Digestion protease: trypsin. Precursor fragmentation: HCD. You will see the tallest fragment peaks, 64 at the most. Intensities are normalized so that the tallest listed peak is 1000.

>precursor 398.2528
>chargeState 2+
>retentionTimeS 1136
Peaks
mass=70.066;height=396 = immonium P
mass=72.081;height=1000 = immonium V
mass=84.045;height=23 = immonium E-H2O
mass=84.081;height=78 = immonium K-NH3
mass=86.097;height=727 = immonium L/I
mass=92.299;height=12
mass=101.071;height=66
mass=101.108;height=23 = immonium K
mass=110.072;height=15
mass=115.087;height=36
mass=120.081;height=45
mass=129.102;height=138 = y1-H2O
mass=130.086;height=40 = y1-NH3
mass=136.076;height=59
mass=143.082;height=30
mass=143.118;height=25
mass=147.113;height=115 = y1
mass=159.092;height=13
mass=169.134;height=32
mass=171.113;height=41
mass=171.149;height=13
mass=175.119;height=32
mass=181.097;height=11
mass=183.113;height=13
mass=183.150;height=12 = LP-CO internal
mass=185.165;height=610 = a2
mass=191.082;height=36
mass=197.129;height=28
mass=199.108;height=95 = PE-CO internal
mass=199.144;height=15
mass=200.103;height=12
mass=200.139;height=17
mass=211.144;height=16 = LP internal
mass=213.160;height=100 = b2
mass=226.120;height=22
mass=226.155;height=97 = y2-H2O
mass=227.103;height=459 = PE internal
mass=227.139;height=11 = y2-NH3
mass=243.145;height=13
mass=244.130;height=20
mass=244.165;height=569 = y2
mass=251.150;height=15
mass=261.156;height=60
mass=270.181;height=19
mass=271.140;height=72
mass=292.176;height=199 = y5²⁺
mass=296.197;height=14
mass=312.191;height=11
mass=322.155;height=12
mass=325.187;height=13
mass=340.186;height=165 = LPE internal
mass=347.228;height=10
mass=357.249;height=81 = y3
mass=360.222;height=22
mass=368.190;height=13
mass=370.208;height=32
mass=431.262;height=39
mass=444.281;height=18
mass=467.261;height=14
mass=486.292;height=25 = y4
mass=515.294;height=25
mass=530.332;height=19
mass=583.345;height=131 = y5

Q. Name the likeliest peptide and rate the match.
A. VLPEIPK
ID confidence: 95%
Probable second peptide in the scan: AAQVPVVVAVNK [z=3] - 143.082: b2, 261.156: y2, 271.140: b3, 360.222: y3, 370.208: b4, 431.262: y4, 467.261: b5, 530.332: y5